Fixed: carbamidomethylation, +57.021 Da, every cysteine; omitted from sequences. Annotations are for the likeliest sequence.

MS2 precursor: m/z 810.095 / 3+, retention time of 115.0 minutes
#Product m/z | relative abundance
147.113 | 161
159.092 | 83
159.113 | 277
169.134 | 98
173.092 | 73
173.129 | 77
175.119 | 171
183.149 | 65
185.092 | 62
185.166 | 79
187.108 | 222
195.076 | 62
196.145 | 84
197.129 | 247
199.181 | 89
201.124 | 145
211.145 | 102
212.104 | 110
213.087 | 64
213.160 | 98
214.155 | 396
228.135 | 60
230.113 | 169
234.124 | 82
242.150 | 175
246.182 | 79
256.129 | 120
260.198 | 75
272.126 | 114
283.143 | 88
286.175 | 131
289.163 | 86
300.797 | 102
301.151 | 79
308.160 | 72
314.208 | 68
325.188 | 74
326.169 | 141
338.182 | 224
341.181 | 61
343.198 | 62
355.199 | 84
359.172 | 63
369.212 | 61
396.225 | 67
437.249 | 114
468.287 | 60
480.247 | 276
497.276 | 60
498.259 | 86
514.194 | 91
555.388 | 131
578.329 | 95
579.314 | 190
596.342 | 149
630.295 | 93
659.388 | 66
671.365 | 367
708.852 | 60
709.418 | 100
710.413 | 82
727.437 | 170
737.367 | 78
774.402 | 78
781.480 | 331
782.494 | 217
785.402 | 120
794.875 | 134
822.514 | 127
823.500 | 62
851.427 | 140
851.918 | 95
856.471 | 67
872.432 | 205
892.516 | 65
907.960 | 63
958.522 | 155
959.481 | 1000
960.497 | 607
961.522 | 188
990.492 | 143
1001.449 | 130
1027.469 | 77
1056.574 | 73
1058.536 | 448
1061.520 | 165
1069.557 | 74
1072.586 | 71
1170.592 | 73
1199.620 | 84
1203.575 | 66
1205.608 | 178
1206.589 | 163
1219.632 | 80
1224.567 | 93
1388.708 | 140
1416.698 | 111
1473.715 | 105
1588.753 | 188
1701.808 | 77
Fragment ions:
* 175.12 = y_1+
* 338.18 = y_2+
* 437.25 = y_3+
* 671.37 = y_5+
* 785.40 = y_6+
* 872.43 = y_7+
* 959.48 = y_8+
* 480.25 = y_8++
* 1058.54 = y_9+
* 1205.61 = y_10+
* 1416.70 = y_12+
* 708.85 = y_12++
* 1473.72 = y_13+
* 737.37 = y_13++
* 1588.75 = y_14+
* 794.88 = y_14++
* 1701.81 = y_15+
* 851.43 = y_15++
* 907.96 = y_16++
* 242.15 = b_2+
* 343.20 = b_3+
* 727.44 = b_7+
* 325.19 = b_3-H2O+
* 326.17 = b_3-NH3+
* 396.23 = b_4-H2O+
* 497.28 = b_5-H2O+
* 498.26 = b_5-NH3+
* 596.34 = b_6-H2O+
* 709.42 = b_7-H2O+
* 710.41 = b_7-NH3+
* 822.51 = b_8-H2O+
* 823.50 = b_8-NH3+
* 214.16 = a_2+
* 159.11 = int. VS-CO
* 173.09 = int. TA
* 173.13 = int. TV-CO
* 185.17 = int. VL-CO
* 187.11 = int. VS
* 201.12 = int. TV
* 212.10 = int. PN
* 213.16 = int. VL
* 286.18 = int. ITA
* 314.21 = int. TVL
* 359.17 = int. PNF
Candidate sequences: {"QITATVLIN(deam)GPNFVSSNPHVYR": "99%"}
PTMs: deamidation on N9
Chemical formula: C109H170N30O33
Calculated mass: 2427.2547 Da
Bonds covered: 16 of 21
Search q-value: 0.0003
Organism: Rattus norvegicus
Stretches of unproven order: Q1-I2, A4-V6, P11-N12, P18-H19

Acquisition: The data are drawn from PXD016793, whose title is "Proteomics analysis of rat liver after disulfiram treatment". Material from Rattus norvegicus was analysed. Experimental condition: strain: Sprague-Dawley; material: liver; treatment: none (standard diet alone); dose: 0 mg/kg body weight; medium: standard diet; time: 12 weeks. Digestion of the proteins employed trypsin. Precursors were fragmented using HCD; instrument: Q Exactive.